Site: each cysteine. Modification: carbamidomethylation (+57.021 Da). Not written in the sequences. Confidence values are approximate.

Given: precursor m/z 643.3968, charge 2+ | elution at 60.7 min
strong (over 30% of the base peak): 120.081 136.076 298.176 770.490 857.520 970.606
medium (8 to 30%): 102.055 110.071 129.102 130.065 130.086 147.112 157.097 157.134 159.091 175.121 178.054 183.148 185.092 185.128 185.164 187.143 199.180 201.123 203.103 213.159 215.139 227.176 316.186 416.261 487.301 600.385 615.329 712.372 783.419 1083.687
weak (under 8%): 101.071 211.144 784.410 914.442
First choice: TTLLSGLIAAAVR
Posterior probability: 99%
Runners-up: none
Elemental formula: C57H104N16O17; Monoisotopic mass: 1284.7765 Da; Precursor mass error: +2.0 ppm; Share of listed intensity explained: 62%; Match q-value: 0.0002
Interpreted peaks:
y1 175.12
y4 416.26
y5 487.30
y6 600.39
y8 770.49
y9 857.52
y10 970.61
y11 1083.69
b2 203.10
b3 316.19
b2-H2O 185.09
b3-H2O 298.18
int. IA-CO 157.13
int. IA 185.13
int. TL-CO 187.14
int. LL-CO 199.18
int. LS 201.12
int. TL 215.14
int. LL 227.18

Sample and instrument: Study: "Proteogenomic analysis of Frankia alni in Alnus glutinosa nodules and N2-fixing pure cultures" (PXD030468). The material is from Frankia alni. Sample conditions: strain: ACN14a. Cleavage enzyme: trypsin. Acquisition was done on Q Exactive HF.